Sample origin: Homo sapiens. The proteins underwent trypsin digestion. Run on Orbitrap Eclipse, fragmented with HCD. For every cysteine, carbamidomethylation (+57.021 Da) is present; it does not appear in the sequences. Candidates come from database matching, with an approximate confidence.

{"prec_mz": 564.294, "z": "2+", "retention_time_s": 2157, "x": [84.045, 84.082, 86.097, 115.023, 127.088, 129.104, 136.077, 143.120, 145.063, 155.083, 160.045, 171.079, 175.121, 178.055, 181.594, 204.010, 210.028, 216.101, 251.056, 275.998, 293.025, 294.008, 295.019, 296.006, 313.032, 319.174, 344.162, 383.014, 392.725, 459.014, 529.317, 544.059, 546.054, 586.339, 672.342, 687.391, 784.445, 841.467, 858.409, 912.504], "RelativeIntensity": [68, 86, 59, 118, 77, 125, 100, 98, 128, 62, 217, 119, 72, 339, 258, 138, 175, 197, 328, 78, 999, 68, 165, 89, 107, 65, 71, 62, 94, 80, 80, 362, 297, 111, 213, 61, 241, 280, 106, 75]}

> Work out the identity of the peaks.
L/I immonium 86.097, b2 145.063, y1 175.121, b3 216.101, y3 319.174, b5 344.162, y8 2+ 392.725, y5 529.317, y6 586.339, y7 687.391, y8 784.445, y9 841.467, y10 912.504

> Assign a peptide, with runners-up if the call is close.
SGAAGPTGPIGSR 99%

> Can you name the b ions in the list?
b2, b3 and b5.

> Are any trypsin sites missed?
Count: 0.